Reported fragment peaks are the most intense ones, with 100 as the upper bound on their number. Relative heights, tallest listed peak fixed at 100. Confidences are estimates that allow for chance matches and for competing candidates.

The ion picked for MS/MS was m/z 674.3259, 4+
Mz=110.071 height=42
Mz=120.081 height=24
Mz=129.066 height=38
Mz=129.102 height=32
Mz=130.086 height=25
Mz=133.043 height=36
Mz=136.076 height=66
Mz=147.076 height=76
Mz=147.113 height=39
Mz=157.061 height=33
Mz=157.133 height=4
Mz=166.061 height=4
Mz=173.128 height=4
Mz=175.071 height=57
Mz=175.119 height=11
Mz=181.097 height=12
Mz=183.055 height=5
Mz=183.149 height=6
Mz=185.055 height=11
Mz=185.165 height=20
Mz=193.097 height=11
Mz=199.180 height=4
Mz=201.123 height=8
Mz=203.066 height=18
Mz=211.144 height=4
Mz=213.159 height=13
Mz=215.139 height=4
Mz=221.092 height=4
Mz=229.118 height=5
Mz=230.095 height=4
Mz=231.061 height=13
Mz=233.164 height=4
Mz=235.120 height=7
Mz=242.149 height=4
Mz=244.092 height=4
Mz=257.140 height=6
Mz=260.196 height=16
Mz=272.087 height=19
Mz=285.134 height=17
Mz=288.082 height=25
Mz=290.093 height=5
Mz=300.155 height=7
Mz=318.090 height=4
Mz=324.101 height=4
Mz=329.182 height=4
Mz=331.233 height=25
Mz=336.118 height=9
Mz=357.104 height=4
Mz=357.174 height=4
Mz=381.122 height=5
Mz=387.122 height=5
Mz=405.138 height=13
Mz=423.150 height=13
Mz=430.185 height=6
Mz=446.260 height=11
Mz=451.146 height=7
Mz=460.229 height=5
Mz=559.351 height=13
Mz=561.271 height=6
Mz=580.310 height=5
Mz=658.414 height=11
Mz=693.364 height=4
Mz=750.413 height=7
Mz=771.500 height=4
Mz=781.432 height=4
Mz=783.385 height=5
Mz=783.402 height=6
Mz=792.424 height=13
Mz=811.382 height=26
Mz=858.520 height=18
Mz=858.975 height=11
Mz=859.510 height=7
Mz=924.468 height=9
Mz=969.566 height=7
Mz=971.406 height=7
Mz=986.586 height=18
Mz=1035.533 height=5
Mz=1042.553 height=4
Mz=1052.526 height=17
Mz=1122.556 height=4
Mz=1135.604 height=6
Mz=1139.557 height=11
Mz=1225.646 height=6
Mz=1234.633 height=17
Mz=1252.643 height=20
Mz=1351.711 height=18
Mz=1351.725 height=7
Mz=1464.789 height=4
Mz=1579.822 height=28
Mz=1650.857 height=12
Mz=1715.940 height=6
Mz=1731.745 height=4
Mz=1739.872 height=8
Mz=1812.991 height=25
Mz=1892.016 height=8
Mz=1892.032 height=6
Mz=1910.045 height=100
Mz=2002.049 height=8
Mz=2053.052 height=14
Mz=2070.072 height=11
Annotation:
147.113: y1
260.196: y2
331.233: y3
446.260: y4
658.414: y6
771.500: y7
858.520: y8
986.586: y9
1715.940: y15
1812.991: y16
1910.045: y17
2070.072: y18
1035.533: y18²⁺
175.071: b2
129.102: y1-H2O
130.086: y1-NH3
969.566: y9-NH3
781.432: y14-NH3²⁺
1892.032: y17-H2O
2053.052: y18-NH3
157.061: b2-H2O
272.087: b3-H2O
147.076: a2
173.128: int SL-CO
185.055: int SD-H2O
185.165: int LV-CO
193.097: int GY-CO
201.123: int SL
203.066: int SD
213.159: int LV
221.092: int GY
229.118: int LD
231.061: int DD
235.120: int PH
242.149: int IQ
288.082: int DDG
300.155: int LDA
318.090: int SDD
324.101: int YC(cam)
329.182: int IQS
336.118: int DGY
381.122: int GYC(cam)
451.146: int DDGY
460.229: int PPHQ
110.071: H immonium
133.043: C(cam) immonium
136.076: Y immonium
Call: SSDDGYC(cam)PPHQVDHIQSLVLDALK
Certainty: 99%
Modified residues: carbamidomethylation on C7 | Elemental formula: C116H180N32O40S | Backbone bonds with an ion: 13 of 23 | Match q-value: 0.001 | Organism: Spodoptera frugiperda

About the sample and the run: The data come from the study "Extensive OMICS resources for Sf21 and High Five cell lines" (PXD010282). The study's record names Spodoptera frugiperda and Trichoplusia ni. The proteins underwent trypsin digestion. Note that fragments of known charge are reported as if singly charged.